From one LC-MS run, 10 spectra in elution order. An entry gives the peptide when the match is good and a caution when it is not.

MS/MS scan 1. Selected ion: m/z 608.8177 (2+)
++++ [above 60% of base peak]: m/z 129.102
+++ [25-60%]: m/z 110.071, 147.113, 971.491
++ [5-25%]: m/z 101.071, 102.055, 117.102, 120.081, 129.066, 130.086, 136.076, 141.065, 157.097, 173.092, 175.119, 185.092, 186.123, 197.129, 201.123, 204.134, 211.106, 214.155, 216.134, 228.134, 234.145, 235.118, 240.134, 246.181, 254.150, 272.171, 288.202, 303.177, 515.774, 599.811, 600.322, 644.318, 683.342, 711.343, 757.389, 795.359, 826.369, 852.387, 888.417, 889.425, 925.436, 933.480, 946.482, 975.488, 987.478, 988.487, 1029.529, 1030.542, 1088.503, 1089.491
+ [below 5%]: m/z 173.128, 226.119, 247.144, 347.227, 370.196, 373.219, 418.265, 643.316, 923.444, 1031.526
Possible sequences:
1) QLSNNNQALSK (confident)
Bonds covered: 5 of 10
Neutral mass: 1215.621 Da
Marked peaks: 147.113 (y1); 234.145 (y2); 347.227 (y3); 418.265 (y4); 975.488 (y9); 129.102 (y1-H2O); 130.086 (y1-NH3); 216.134 (y2-H2O); 757.389 (y7-NH3); 852.387 (b8-H2O); 101.071 (a1); 214.155 (a2); 599.811 (p-H2O^2)

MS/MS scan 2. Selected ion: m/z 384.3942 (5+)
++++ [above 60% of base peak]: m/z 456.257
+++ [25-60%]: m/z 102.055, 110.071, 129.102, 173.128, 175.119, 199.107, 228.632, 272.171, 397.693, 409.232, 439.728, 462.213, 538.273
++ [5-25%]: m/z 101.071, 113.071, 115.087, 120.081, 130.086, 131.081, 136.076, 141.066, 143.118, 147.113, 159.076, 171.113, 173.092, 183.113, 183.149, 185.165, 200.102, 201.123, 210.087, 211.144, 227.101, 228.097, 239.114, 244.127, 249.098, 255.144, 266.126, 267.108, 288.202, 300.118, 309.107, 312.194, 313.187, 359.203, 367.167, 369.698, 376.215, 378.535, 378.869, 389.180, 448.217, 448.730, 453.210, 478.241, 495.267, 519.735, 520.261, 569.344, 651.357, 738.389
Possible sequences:
1) KTHQPSDEVGTSIEHPR (confident)
Bonds covered: 10 of 16
Neutral mass: 1916.935 Da
Marked peaks: 175.119 (y1); 272.171 (y2); 409.232 (y3); 538.273 (y4); 651.357 (y5); 738.389 (y6); 369.698 (y6^2); 448.730 (y8^2); 495.267 (b4); 397.693 (b7^2); 462.213 (b8^2); 255.144 (y2-NH3); 520.261 (y4-H2O); 439.728 (y8-H2O^2); 478.241 (b4-NH3); 389.180 (b7-NH3^2); 453.210 (b8-H2O^2); 300.118 (internal-PSD); 101.071 (Imm-Q); 102.055 (Imm-E); 110.071 (Imm-H)

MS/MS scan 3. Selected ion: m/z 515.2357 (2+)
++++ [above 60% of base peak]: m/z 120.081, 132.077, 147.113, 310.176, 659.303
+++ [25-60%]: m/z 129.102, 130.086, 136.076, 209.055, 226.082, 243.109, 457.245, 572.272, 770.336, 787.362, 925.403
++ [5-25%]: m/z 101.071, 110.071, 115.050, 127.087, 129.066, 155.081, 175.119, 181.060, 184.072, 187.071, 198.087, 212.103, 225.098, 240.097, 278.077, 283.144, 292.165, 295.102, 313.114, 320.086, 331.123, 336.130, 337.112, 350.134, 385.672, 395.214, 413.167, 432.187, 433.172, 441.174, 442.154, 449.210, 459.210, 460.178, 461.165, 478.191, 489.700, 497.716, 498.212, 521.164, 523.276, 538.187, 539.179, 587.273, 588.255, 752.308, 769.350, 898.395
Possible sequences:
1) NQQSDFYK (confident)
Bonds covered: 6 of 7
Neutral mass: 1028.457 Da
Marked peaks: 147.113 (y1); 310.176 (y2); 457.245 (y3); 572.272 (y4); 659.303 (y5); 787.362 (y6); 243.109 (b2); 129.102 (y1-H2O); 130.086 (y1-NH3); 292.165 (y2-H2O); 769.350 (y6-H2O); 770.336 (y6-NH3); 385.672 (y6-NH3^2); 898.395 (y7-NH3); 449.210 (y7-H2O^2); 225.098 (b2-H2O); 226.082 (b2-NH3); 441.174 (b4-NH3); 313.114 (internal-QSD-H2O); 331.123 (internal-QSD); 350.134 (internal-SDF); 478.191 (internal-QSDF); 101.071 (Imm-Q); 120.081 (Imm-F); 136.076 (Imm-Y)

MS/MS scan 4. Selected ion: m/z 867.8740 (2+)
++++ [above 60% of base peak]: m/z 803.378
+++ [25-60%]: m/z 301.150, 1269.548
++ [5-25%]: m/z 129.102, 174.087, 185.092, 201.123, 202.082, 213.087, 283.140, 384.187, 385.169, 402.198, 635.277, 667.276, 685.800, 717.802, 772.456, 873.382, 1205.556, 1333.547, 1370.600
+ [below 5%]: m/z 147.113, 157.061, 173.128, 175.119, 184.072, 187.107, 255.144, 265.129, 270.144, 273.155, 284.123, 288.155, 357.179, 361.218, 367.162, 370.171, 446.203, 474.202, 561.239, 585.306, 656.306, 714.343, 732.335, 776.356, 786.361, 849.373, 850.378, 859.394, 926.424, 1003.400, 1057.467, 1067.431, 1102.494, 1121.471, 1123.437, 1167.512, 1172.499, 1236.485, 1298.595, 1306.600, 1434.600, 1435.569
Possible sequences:
1) NSVTPDM[Oxidation]MEEM[Oxidation]YKK (tentative)
2) NSVTPDMM[Oxidation]EEM[Oxidation]YKK (tentative)
Neutral mass: 1733.733 Da
Marked peaks for the first candidate: 147.113 (y1); 585.306 (y4); 714.343 (y5); 1121.471 (y8); 561.239 (y8^2); 1236.485 (y9); 1333.547 (y10); 667.276 (y10^2); 1434.600 (y11); 717.802 (y11^2); 202.082 (b2); 301.150 (b3); 402.198 (b4); 129.102 (y1-H2O); 1057.467 (y8-CH4SO); 1172.499 (y9-CH4SO); 1269.548 (y10-CH4SO); 635.277 (y10-CH4SO^2); 1370.600 (y11-CH4SO); 685.800 (y11-CH4SO^2); 184.072 (b2-H2O); 283.140 (b3-H2O); 284.123 (b3-NH3); 384.187 (b4-H2O); 385.169 (b4-NH3); 174.087 (a2); 273.155 (a3); 270.144 (internal-SVT-H2O); 288.155 (internal-SVT)

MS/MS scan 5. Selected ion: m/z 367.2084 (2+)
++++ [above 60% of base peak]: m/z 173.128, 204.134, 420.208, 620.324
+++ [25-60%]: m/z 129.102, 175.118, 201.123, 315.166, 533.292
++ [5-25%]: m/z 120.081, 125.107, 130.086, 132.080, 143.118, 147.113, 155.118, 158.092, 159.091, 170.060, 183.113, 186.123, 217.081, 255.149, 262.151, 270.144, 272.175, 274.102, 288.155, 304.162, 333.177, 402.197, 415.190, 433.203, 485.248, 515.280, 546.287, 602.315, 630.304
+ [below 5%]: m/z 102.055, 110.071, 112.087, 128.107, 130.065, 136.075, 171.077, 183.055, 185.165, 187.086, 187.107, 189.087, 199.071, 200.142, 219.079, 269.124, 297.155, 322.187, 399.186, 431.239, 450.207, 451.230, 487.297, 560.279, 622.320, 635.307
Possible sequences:
1) LSLSEGK (confident)
Bonds covered: 6 of 6
Neutral mass: 732.402 Da
Marked peaks: 147.113 (y1); 204.134 (y2); 333.177 (y3); 420.208 (y4); 533.292 (y5); 620.324 (y6); 201.123 (b2); 129.102 (y1-H2O); 130.086 (y1-NH3); 186.123 (y2-H2O); 187.107 (y2-NH3); 315.166 (y3-H2O); 402.197 (y4-H2O); 515.280 (y5-H2O); 602.315 (y6-H2O); 183.113 (b2-H2O); 173.128 (a2); 189.087 (internal-SE-CO); 199.071 (internal-SE-H2O); 217.081 (internal-SE); 270.144 (internal-SLS-H2O); 274.102 (internal-SEG); 288.155 (internal-SLS); 102.055 (Imm-E)

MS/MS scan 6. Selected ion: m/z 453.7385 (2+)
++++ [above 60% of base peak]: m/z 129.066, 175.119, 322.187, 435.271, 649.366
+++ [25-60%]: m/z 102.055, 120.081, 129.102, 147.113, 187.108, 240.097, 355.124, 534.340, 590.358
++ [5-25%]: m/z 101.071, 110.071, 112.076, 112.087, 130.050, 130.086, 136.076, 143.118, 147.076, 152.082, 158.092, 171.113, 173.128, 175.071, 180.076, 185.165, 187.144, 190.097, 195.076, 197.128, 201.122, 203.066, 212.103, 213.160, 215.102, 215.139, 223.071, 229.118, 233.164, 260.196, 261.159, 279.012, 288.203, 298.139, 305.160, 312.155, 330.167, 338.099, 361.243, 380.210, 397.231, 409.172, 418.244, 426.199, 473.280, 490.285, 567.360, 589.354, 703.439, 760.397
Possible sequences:
1) EQDVLFR (confident)
Bonds covered: 5 of 6
Neutral mass: 905.462 Da
Marked peaks: 175.119 (y1); 322.187 (y2); 435.271 (y3); 534.340 (y4); 649.366 (y5); 158.092 (y1-NH3); 305.160 (y2-NH3); 418.244 (y3-NH3); 760.397 (y6-NH3); 380.210 (y6-H2O^2); 240.097 (b2-H2O); 355.124 (b3-H2O); 102.055 (a1); 185.165 (internal-VL-CO); 187.108 (internal-DV-CO); 213.160 (internal-VL); 215.102 (internal-DV); 233.164 (internal-LF-CO); 261.159 (internal-LF); 101.071 (Imm-Q); 112.087 (Imm-R-NH3); 120.081 (Imm-F)

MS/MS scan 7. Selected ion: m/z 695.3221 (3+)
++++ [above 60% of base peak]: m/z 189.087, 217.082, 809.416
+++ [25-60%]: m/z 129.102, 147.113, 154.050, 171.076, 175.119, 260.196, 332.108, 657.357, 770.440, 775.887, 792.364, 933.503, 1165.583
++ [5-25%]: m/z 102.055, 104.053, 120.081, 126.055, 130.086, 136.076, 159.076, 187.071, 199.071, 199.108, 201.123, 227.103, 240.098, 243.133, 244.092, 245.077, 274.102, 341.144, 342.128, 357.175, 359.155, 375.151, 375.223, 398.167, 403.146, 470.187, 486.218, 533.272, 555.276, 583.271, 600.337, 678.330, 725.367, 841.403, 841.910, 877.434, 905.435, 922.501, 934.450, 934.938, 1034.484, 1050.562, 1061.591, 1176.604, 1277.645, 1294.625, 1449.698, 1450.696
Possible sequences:
1) SEDAMTGDTDKYLGPQDLK (confident)
Bonds covered: 13 of 18
Neutral mass: 2082.944 Da
Marked peaks: 147.113 (y1); 260.196 (y2); 375.223 (y3); 600.337 (y5); 657.357 (y6); 770.440 (y7); 933.503 (y8); 1061.591 (y9); 725.367 (y13^2); 775.887 (y14^2); 841.403 (y15^2); 217.082 (b2); 332.108 (b3); 403.146 (b4); 129.102 (y1-H2O); 130.086 (y1-NH3); 199.071 (b2-H2O); 189.087 (a2); 375.151 (a4); 159.076 (internal-TG); 187.071 (internal-DA); 245.077 (internal-ED); 274.102 (internal-TGD); 341.144 (internal-PQD); 398.167 (internal-GPQD); 102.055 (Imm-E); 104.053 (Imm-M); 136.076 (Imm-Y); 841.910 (y15^2 iso1)
Another precursor seems to contribute: NELEIPGQYDGR, charge 2, m/z 695.83; its peaks: 175.119 (y1); 244.092 (b2); 357.175 (b3); 486.218 (b4); 792.364 (y7); 1034.484 (y9)

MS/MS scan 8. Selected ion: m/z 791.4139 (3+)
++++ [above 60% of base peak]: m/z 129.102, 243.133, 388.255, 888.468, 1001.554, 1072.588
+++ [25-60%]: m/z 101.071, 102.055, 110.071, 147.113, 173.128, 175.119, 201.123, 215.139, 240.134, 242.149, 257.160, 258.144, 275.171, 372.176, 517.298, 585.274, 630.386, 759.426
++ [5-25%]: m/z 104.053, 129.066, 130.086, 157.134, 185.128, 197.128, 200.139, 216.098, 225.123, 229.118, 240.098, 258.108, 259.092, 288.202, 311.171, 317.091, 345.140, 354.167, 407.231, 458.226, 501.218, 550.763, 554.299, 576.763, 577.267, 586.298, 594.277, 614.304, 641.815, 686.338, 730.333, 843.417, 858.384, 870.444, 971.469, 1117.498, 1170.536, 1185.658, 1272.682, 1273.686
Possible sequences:
1) ISQEKEQQESLALEELELQK (confident)
Bonds covered: 15 of 19
Neutral mass: 2371.220 Da
Marked peaks: 147.113 (y1); 275.171 (y2); 388.255 (y3); 517.298 (y4); 630.386 (y5); 759.426 (y6); 888.468 (y7); 1001.554 (y8); 1072.588 (y9); 1185.658 (y10); 1272.682 (y11); 201.123 (b2); 458.226 (b4); 843.417 (b7); 971.469 (b8); 550.763 (b9^2); 594.277 (b10^2); 686.338 (b12^2); 129.102 (y1-H2O); 130.086 (y1-NH3); 257.160 (y2-H2O); 258.144 (y2-NH3); 870.444 (y7-H2O); 311.171 (b3-H2O); 1170.536 (b10-NH3); 585.274 (b10-H2O^2); 641.815 (b11-H2O^2); 173.128 (a2); 157.134 (internal-LA-CO); 185.128 (internal-LA); 215.139 (internal-LE-CO); 216.098 (internal-SQ); 225.123 (internal-LE-H2O); 240.098 (internal-QE-H2O); 242.149 (internal-LQ); 243.133 (internal-LE); 258.108 (internal-QE); 259.092 (internal-EE); 345.140 (internal-SQE); 354.167 (internal-LEE-H2O); 372.176 (internal-LEE); 501.218 (internal-EELE); 101.071 (Imm-Q); 102.055 (Imm-E); 1273.686 (y11 iso1)

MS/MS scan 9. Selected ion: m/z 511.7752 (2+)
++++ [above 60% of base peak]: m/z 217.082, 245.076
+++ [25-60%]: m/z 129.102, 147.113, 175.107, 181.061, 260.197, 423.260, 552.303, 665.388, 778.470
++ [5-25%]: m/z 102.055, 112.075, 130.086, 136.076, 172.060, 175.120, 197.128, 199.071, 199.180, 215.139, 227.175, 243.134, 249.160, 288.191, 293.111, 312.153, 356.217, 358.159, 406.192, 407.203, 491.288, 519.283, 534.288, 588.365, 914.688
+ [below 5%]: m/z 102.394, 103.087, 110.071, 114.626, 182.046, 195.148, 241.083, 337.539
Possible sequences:
1) DELIEYIK (confident)
Bonds covered: 6 of 7
Neutral mass: 1021.536 Da
Marked peaks: 147.113 (y1); 260.197 (y2); 423.260 (y3); 552.303 (y4); 665.388 (y5); 778.470 (y6); 245.076 (b2); 358.159 (b3); 129.102 (y1-H2O); 130.086 (y1-NH3); 534.288 (y4-H2O); 217.082 (a2); 199.180 (internal-LI-CO); 215.139 (internal-EL-CO); 227.175 (internal-LI); 243.134 (internal-EL); 293.111 (internal-EY); 356.217 (internal-ELI); 519.283 (internal-LIEY); 102.055 (Imm-E); 136.076 (Imm-Y)

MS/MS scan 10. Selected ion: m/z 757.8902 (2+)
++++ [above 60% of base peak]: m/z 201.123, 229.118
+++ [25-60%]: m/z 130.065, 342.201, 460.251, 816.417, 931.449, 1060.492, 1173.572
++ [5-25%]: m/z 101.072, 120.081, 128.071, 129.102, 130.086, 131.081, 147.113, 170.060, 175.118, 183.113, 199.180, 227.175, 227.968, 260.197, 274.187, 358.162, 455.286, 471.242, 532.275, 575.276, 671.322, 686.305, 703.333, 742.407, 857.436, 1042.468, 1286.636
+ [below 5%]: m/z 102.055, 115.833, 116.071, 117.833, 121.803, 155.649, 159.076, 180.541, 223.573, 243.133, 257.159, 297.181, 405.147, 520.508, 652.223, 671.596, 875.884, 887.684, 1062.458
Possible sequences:
1) DLLLEDLQDGEVR (confident)
Bonds covered: 10 of 12
Neutral mass: 1513.766 Da
Marked peaks: 175.118 (y1); 274.187 (y2); 460.251 (y4); 575.276 (y5); 703.333 (y6); 816.417 (y7); 931.449 (y8); 1060.492 (y9); 1173.572 (y10); 229.118 (b2); 342.201 (b3); 455.286 (b4); 257.159 (y2-NH3); 686.305 (y6-NH3); 1042.468 (y9-H2O); 201.123 (a2); 199.180 (internal-LL-CO); 227.175 (internal-LL); 243.133 (internal-LE); 358.162 (internal-LED); 471.242 (internal-LLED); 101.072 (Imm-Q); 102.055 (Imm-E)

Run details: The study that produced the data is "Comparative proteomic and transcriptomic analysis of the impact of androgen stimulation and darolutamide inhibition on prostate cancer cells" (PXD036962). Organism: Homo sapiens. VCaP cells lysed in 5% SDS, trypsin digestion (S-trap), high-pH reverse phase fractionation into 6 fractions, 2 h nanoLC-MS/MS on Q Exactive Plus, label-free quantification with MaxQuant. Sample details: strain: VCaP; material: prostate cancer cell line. Proteins were proteolysed with trypsin. Precursors were fragmented using HCD; instrument: Q Exactive Plus.